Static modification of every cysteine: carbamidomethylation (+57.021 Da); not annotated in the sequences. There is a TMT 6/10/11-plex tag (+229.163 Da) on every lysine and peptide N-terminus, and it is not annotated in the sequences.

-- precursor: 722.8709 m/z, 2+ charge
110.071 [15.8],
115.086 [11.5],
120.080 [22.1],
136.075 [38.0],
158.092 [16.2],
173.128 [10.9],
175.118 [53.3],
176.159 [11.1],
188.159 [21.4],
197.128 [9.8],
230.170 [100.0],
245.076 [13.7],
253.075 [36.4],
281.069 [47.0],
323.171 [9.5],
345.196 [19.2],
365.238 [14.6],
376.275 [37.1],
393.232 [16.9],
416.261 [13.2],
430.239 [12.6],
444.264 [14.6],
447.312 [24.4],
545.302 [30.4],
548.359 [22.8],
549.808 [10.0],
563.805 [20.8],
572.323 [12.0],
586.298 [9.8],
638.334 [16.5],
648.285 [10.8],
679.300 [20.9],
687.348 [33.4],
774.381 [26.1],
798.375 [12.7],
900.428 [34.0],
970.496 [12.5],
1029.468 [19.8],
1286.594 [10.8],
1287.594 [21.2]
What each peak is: 120.08 -> imm. F; 136.08 -> imm. Y; 158.09 -> y1-NH3; 175.12 -> y1; 230.17 -> whole tag; 365.24 -> a1; 393.23 -> b1; 416.26 -> y3; 545.30 -> y4; 638.33 -> b4; 900.43 -> b6; 1029.47 -> b7
What it could be:
* YTSGFDELQR 90%
PTMs: only the fixed ones
Mass error: +5.2 ppm
Matched intensity: 42%
Backbone bonds with an ion: 5 of 9
Species: Homo sapiens
Precursor neutral mass: 1443.727 Da
Order not fixed by the main ion series: T2-G4, F5-D6, L8-Q9

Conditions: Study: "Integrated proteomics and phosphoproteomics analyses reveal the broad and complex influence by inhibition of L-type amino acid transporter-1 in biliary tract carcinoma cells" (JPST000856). The sample derives from Homo sapiens. Experimental condition: strain: KKU-213; material: biliary tract cancer cells; extract: whole proteome. Proteolysis was carried out with trypsin. Analysis was carried out on Q Exactive.